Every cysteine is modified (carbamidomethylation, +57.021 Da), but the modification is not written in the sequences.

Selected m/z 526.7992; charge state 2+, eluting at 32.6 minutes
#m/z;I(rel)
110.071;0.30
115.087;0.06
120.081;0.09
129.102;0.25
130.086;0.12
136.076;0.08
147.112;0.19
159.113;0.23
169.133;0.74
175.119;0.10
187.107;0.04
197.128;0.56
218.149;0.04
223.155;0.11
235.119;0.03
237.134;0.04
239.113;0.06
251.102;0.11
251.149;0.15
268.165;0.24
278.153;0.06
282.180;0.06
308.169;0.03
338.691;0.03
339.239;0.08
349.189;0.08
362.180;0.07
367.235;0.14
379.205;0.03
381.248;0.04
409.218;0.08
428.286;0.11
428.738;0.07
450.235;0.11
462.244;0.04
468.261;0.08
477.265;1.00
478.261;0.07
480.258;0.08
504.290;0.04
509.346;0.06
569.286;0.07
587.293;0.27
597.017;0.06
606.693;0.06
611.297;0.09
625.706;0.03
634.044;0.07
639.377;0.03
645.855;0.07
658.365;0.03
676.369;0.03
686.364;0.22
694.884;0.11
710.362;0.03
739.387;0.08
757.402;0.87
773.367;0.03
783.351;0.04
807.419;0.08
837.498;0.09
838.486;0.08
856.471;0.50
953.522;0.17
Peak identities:
ion	m/z
y1	147.112
y2	278.153
y3	349.189
y4	450.235
y5	587.293
y6	686.364
y7	757.402
y7++	379.205
y8	856.471
y8++	428.738
y9	953.522
y9++	477.265
b2	197.128
b4	367.235
y1-H2O	129.102
y1-NH3	130.086
y5-H2O	569.286
y7-H2O	739.387
y9-H2O++	468.261
a2	169.133
a4	339.239
internal VH	237.134
internal HT	239.113
internal PVA	268.165
internal AVH	308.169
internal AVHT	409.218
internal PVAVH	504.290
immonium H	110.071
Peptide: VPVAVHTAMK
How sure: 99%
Molecular formula: C47H81N13O12S
Error: -0.9 ppm
Intensity explained: 72%
Protein match: Porphobilinogen deaminase (HMBS, P08397)
Location: 263-272
Taxon: Homo sapiens
Observed mass: 1051.584 Da
Residues the ladder does not order: none

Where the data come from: The sample comes from Homo sapiens. Fragmentation | HCD.